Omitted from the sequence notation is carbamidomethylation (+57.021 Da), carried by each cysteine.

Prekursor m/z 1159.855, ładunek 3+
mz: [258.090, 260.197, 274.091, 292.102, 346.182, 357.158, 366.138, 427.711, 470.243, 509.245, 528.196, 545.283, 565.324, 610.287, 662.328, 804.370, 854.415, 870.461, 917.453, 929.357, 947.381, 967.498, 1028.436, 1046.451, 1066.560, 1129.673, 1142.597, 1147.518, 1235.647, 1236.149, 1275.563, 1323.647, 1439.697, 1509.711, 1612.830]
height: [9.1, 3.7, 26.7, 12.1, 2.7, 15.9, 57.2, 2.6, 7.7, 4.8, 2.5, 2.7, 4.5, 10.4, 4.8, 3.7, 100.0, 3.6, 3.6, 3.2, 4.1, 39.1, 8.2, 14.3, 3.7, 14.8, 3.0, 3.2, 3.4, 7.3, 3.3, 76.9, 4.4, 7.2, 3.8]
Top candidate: NGVSCQETAVTQTYGGNSNGEPCVLPFTYNGR, 90%
Mods: only the fixed ones | Elemental formula: C145H221N43O53S2 | Matched intensity: 66% | Backbone bonds with an ion: 11 of 31 | Source protein: Fibronectin (FN1, P02751) | Species: Homo sapiens | Specificity: one end was not made by the enzyme | Order not shown by the fragments: N1-A9, T11-Q12, T13-N19, G20-E21, P22-C23, P26-F27, N30-R32
Matched peaks: 346.18 (y3) | 509.25 (y4) | 610.29 (y5) | 854.42 (y7) | 427.71 (y7++) | 967.50 (y8) | 1066.56 (y9) | 1323.65 (y11) | 662.33 (y11++) | 1509.71 (y13) | 947.38 (b9) | 1046.45 (b10) | 1275.56 (b12) | 1028.44 (b10-H2O) | 258.09 (int. PC) | 357.16 (int. PCV) | 470.24 (int. PCVL)

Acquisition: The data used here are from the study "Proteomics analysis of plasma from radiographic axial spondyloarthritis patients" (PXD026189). Organism: Homo sapiens. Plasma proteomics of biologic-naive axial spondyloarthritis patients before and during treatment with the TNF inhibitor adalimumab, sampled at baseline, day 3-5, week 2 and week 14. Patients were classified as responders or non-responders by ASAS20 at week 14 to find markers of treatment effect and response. Proteolytic enzyme: trypsin. For these measurements the instrument was Q Exactive HF.